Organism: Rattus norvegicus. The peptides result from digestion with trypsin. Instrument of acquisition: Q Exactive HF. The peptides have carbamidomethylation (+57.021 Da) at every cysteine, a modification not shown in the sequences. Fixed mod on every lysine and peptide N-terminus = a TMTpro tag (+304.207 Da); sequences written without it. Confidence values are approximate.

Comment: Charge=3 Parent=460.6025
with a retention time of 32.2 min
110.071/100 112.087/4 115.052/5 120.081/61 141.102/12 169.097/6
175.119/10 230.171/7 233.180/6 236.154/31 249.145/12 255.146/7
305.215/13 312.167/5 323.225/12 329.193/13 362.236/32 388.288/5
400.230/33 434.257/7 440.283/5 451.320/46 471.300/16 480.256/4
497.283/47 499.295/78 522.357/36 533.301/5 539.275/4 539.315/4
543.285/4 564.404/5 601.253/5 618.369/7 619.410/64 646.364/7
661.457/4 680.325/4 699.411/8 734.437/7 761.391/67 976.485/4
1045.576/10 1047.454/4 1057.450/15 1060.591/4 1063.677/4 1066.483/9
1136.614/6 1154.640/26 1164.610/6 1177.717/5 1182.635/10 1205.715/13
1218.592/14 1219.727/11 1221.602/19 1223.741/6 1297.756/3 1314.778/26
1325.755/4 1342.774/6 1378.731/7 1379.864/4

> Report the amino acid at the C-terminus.
Lysine (K).

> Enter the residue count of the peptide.
Its length is 7 residues.

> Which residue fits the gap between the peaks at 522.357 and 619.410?
A gap of 97.053 fits proline (P), residue mass 97.053.

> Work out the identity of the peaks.
y1 451.32, y2 522.36, y3 619.41, y4 734.44, b1 362.24, b2 499.30, b3 646.36, b4 761.39, a2 471.30, a3 618.37, internal PA-CO 141.10, internal PA 169.10, imm H 110.07, imm F 120.08, intact tag 305.22

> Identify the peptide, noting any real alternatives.
GHFDPAK (0.99)